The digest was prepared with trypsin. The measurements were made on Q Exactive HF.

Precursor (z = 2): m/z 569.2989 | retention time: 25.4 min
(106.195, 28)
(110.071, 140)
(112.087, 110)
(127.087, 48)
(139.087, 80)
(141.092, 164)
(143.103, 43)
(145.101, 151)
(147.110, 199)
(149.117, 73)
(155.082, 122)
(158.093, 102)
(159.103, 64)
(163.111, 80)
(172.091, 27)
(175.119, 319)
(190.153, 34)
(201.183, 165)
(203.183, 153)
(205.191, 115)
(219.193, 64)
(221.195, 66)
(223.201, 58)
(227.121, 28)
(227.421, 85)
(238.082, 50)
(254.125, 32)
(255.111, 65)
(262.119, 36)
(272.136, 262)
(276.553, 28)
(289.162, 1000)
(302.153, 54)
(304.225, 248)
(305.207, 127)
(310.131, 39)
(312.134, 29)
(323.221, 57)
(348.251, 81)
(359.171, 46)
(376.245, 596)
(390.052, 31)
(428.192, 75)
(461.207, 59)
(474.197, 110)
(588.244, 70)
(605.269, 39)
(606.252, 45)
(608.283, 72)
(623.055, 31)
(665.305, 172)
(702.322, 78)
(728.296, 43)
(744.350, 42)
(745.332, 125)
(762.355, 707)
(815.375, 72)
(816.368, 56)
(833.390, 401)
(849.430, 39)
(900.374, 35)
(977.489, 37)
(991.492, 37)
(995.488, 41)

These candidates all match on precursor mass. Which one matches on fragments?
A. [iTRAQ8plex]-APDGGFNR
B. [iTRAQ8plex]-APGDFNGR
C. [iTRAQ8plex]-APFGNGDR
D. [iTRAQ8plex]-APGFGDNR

Answer: D

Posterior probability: 99%
Fragment matches: 112.09 immonium R-NH3, 127.09 int(PG-CO), 155.08 int(PG), 158.09 y1-NH3, 175.12 y1, 262.12 int(GFG), 272.14 y2-NH3, 289.16 y2, 348.25 a1, 359.17 int(PGFG), 376.25 b1, 461.21 y4, 474.20 int(PGFGD), 588.24 int(PGFGDN), 608.28 y5, 665.31 y6, 744.35 y7-H2O, 745.33 y7-NH3, 762.36 y7, 849.43 b6